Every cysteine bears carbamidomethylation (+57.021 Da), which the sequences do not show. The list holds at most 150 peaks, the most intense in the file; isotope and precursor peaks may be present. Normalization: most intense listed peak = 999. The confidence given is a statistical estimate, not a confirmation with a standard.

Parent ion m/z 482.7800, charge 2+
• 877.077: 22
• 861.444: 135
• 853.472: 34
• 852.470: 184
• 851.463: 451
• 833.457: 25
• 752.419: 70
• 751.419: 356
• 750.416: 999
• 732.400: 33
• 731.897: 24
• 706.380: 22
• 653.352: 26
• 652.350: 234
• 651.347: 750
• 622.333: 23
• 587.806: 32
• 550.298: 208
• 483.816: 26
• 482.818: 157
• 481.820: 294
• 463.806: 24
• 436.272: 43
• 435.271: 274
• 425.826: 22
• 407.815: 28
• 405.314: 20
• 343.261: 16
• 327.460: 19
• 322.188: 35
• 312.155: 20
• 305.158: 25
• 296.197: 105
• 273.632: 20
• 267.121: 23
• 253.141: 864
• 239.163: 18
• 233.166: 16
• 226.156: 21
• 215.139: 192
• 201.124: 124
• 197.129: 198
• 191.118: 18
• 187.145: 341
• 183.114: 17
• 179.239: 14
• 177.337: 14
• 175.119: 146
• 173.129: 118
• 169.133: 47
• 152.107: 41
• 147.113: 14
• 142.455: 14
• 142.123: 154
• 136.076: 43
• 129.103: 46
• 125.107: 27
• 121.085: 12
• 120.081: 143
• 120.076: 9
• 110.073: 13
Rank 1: LTVTDLFR [very high]
Chemical formula: C44H73N11O13 | Mass error: +6.7 ppm | Matched intensity: 69% | Species: Homo sapiens | Precursor neutral mass: 963.545 Da
Peaks accounted for: 750.416: y6, 651.347: y5, 851.463: y7, 751.419: y6 iso1, 187.145: a2, 435.271: y3, 652.350: y5 iso1, 550.298: y4, 197.129: b2-H2O, 215.139: b2, 852.470: y7 iso1, 175.119: y1, 120.081: imm. F, 201.124: TV internal, 173.129: TV-CO internal, 296.197: b3-H2O, 752.419: y6 iso2, 436.272: y3 iso1, 322.188: y2, 853.472: y7 iso2, 732.400: y6-H2O, 653.352: y5 iso2, 833.457: y7-H2O, 305.158: y2-NH3, 183.114: TV-H2O internal, 121.085: imm. F iso1

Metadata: Source species: Homo sapiens. The spectra were recorded with HCD fragmentation.